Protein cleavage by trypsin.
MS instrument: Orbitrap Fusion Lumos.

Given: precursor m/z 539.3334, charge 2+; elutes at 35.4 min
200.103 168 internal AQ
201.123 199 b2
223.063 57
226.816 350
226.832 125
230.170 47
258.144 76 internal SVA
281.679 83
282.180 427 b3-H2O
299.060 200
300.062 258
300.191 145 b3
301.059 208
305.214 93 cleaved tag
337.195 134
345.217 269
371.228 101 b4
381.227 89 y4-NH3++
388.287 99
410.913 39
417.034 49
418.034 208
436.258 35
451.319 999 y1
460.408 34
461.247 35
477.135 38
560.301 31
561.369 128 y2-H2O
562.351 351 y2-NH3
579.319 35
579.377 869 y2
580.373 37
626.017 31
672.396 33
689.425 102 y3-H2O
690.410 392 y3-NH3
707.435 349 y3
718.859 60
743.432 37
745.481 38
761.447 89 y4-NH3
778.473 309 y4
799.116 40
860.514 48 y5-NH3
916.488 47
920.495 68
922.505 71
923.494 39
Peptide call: LSVAQQK[TMTpro]
Confidence: firm
Modified residues: a TMTpro tag on K7; Chemical formula: C41[13C]7H85N11[15N]2O14; Theoretical neutral mass: 1076.6514 Da; Mass error: +0.7 ppm; Intensity explained: 64%; Cleavages seen: 5 of 6; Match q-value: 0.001; Protein: Small ribosomal subunit protein bS18 (rpsR, Q6MPB8); Location: 45-51; Observed mass: 1076.652 Da; Order taken from the database: L1-S2